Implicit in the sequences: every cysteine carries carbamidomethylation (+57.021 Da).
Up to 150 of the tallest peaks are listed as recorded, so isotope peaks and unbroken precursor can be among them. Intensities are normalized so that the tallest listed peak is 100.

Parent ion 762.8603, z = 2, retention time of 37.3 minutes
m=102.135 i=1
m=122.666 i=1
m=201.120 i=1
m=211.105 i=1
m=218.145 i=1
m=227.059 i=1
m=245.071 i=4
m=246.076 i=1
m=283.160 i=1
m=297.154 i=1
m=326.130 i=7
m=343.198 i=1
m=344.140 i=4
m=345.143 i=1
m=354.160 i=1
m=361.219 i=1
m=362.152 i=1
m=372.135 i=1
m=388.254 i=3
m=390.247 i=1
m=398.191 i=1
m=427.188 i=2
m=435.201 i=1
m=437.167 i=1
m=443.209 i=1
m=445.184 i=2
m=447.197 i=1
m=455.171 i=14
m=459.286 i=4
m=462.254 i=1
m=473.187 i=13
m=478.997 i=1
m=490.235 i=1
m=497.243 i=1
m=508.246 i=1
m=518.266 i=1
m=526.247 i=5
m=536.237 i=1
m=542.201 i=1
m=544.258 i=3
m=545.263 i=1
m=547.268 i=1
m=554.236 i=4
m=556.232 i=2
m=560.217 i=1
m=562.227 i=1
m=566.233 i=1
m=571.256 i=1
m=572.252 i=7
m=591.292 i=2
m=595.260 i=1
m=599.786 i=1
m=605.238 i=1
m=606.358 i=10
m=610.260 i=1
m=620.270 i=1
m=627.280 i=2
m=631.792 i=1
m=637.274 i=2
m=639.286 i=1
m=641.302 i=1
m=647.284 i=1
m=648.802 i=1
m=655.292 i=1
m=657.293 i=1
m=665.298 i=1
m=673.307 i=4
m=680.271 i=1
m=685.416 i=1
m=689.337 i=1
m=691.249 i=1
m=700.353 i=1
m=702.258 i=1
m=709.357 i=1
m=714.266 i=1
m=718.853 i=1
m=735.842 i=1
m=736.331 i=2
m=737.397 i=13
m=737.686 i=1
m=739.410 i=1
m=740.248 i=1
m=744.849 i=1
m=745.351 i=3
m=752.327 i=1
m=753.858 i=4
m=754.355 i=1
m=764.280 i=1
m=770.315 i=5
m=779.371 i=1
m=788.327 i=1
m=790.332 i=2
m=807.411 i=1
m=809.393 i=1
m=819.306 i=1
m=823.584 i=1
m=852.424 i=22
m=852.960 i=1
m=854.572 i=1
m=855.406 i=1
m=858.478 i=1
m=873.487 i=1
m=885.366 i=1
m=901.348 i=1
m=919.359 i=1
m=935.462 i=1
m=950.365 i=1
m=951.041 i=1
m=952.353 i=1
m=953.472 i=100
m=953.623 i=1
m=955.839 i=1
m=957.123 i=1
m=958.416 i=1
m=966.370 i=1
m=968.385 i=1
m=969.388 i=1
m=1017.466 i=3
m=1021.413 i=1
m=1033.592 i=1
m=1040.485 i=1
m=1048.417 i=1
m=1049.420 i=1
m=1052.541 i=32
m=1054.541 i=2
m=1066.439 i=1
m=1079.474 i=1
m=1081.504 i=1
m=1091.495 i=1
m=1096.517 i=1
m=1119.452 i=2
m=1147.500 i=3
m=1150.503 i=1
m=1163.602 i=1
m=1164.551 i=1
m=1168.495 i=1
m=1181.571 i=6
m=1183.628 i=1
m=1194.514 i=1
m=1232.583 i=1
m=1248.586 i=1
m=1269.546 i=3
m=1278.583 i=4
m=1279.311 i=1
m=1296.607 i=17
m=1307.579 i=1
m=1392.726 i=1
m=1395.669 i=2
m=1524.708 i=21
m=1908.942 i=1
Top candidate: EVDEVTDMFAGLAK 0.99
Mods: none | Formula: C66H105N15O24S | Matched intensity: 77% | Backbone bonds with an ion: 11 of 13 | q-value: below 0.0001 | Source protein: Translation initiation factor IF2/IF5 domain-containing protein (PDIGIT_LOCUS6869, A0A9W4UD54) | Location: 49-62 | Species: Periconia digitata | Order not fixed by the main ion series: G11-L12, A13-K14
Assignments:
218.145: y2+
388.254: y4+
459.286: y5+
606.358: y6+
737.397: y7+
852.424: y8+
953.472: y9+
1052.541: y10+
1181.571: y11+
591.292: y11++
1296.607: y12+
648.802: y12++
1395.669: y13+
344.140: b3+
473.187: b4+
572.252: b5+
673.307: b6+
788.327: b7+
919.359: b8+
1066.439: b9+
1307.579: b12+
935.462: y9-H2O+
518.266: y10-NH3++
1164.551: y11-NH3+
1278.583: y12-H2O+
689.337: y13-H2O++
211.105: b2-H2O+
326.130: b3-H2O+
455.171: b4-H2O+
554.236: b5-H2O+
655.292: b6-H2O+
770.315: b7-H2O+
901.348: b8-H2O+
1048.417: b9-H2O+
1119.452: b10-H2O+
201.120: a2+
544.258: a5+
753.858: parent-H2O++
1524.708: parent+
443.209: internal VDEV
345.143: b3+ M+1
545.263: a5+ M+1
754.355: parent-H2O++ M+1
1049.420: b9-H2O+ M+1

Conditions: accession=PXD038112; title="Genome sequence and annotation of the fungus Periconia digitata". Biological source: Periconia digitata. Digestion protease: trypsin. What were the spectra measured on? timsTOF Pro.